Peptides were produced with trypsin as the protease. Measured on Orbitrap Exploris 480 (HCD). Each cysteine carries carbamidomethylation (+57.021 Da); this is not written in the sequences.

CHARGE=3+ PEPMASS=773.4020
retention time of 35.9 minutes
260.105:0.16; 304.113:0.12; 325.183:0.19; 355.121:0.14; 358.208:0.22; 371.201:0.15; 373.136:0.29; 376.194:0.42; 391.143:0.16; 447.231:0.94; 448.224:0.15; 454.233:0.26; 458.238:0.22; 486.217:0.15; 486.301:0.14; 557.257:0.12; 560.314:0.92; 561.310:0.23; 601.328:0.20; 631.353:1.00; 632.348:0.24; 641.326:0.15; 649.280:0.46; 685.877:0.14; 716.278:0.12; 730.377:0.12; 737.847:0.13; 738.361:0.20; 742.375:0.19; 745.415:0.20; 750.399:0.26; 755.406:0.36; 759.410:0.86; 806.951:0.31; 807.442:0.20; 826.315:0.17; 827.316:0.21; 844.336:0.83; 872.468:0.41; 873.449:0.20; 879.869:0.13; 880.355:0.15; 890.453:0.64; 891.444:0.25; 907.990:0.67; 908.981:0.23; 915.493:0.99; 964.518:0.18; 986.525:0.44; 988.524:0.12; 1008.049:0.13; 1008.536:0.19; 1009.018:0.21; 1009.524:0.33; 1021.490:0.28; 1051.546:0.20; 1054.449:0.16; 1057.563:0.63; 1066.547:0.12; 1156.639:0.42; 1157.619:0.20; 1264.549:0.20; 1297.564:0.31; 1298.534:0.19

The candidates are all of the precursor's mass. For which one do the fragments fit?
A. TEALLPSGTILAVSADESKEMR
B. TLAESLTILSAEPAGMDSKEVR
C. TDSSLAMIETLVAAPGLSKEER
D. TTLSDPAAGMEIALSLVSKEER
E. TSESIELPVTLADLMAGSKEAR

Answer: C, TDSSLAMIETLVAAPGLSKEER.

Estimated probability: 0.99
Peak annotations: {"y4": 561.31, "y8": 915.49, "y9": 986.53, "y10": 1057.56, "y11": 1156.64, "y13(2+)": 685.88, "y14(2+)": 750.40, "y15(2+)": 806.95, "y16(2+)": 872.47, "y17(2+)": 907.99, "y18(2+)": 964.52, "y19(2+)": 1008.05, "y20(2+)": 1051.55, "b3": 304.11, "b4": 391.14, "b4-H2O": 373.14, "b5-H2O": 486.22, "b6-H2O": 557.26}
Likely interfering peptide: IGGDEDEQPLNEMMQAIASNR (3+), giving y3 376.19, y4 447.23, y5 560.31, y6 631.35, y7 759.41, b8 844.34, y8 890.45, y9 1021.49